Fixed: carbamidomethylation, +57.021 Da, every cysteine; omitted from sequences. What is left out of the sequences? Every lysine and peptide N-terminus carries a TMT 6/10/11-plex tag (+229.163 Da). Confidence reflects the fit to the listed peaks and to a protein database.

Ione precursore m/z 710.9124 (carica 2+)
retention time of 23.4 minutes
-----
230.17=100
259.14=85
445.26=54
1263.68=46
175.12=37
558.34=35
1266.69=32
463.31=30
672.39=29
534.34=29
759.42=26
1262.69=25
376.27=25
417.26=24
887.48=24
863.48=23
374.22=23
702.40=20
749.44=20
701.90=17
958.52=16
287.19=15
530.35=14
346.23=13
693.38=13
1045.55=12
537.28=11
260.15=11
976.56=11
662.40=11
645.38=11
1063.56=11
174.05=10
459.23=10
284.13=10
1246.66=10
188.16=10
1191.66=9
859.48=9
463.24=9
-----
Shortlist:
#1 GSALNSQASK (99%)
Mods: only the fixed ones
Molecular formula: C54[13C]8H107N15[15N]2O20
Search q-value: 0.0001
Precursor neutral mass: 1419.810 Da
Annotation:
intact tag	230.17
b_3+	445.26
b_4+	558.34
y_2+	463.31
b_5+	672.39
y_3+	534.34
b_6+	759.42
y_1+	376.27
a_3+	417.26
b_7+	887.48
y_6+	863.48
b_2+	374.22
precursor-NH3++	702.40
y_5+	749.44
precursor-H2O++	701.90
b_8+	958.52
b_1+	287.19
a_4+	530.35
a_2+	346.23
b_9+	1045.55
y_7+	976.56
y_4+	662.40
y_4-NH3+	645.38
a_7+	859.48

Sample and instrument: The study's record names Homo sapiens and Mus musculus. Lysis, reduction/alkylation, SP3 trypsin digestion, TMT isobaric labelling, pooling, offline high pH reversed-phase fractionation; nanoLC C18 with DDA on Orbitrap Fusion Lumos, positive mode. Sample conditions: method: TMT isobaric labelling, high pH reversed-phase fractionation, nanoLC-MS/MS DDA; fraction: fraction 11. Enzyme used for proteolysis: trypsin. The peptide ions were fragmented by HCD.